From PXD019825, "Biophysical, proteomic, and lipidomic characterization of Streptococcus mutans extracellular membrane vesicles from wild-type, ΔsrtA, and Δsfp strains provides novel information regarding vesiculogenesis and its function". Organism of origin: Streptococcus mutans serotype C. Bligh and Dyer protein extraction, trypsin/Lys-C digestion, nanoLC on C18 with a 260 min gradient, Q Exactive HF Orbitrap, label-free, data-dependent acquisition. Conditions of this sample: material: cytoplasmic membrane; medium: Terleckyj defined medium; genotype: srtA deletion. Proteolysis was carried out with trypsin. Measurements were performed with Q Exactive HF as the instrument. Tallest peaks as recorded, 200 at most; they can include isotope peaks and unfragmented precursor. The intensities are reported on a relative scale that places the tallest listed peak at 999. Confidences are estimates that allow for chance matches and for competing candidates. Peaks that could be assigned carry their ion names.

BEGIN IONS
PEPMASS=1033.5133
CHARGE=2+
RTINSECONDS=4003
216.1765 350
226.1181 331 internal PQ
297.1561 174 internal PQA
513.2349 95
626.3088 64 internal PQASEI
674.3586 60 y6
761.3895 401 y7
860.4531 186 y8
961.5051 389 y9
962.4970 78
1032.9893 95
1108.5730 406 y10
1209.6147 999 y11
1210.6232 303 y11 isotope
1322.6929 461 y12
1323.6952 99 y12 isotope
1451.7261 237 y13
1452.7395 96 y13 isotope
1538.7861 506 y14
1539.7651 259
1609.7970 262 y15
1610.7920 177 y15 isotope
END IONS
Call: GSSPQASEITFTVSSNGQLR (confidence 99%)
Modifications: none; Error: +2.1 ppm; Bond coverage: 10 of 19; Protein match: Lipoprotein (IGS65_005410, A0AAX1K101); Location: 99-118; Residues the ladder does not order: G1-Q5, S15-R20